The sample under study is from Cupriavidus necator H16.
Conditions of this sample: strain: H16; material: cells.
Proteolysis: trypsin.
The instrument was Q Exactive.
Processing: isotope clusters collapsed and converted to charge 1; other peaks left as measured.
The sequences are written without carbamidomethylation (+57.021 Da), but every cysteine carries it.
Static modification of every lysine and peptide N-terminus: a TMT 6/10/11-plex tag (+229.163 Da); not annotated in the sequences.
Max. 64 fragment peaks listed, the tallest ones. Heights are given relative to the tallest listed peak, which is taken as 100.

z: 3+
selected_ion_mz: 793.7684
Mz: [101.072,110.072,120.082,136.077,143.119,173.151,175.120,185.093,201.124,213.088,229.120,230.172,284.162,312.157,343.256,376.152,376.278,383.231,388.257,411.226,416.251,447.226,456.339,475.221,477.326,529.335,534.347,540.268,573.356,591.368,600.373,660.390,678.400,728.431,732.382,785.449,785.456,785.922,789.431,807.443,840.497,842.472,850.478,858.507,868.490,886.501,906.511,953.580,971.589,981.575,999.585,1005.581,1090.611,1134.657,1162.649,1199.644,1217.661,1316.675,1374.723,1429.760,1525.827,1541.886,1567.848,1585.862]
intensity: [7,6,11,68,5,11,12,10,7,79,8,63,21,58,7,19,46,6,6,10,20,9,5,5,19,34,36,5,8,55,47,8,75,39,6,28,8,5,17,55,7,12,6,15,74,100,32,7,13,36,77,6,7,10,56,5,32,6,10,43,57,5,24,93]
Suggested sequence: WLAQGTIYPDVVESGGTK, high, 99%
Modifications: only the fixed ones
Matched intensity: 77%
Backbone bonds with an ion: 16 of 17
Measured neutral mass: 2378.283 Da
Order not shown by the fragments: P9-D10
Assignments:
376.278,y1
477.326,y2
534.347,y3
591.368,y4
678.400,y5
807.443,y6
906.511,y7
1005.581,y8
1217.661,y10
416.251,b1
529.335,b2
600.373,b3
728.431,b4
785.449,b5
886.501,b6
999.585,b7
1162.649,b8
1374.723,b10
573.356,y4-H2O
660.390,y5-H2O
789.431,y6-H2O
1199.644,y10-H2O
868.490,b6-H2O
981.575,b7-H2O
388.257,a1
858.507,a6
971.589,a7
1134.657,a8
185.093,internal-PD-CO
201.124,internal-VE-CO
213.088,internal-PD
229.120,internal-VE
312.157,internal-PDV
376.152,internal-YPD
411.226,internal-PDVV
475.221,internal-YPDV
540.268,internal-PDVVE
101.072,imm(Q)
136.077,imm(Y)
230.172,intact tag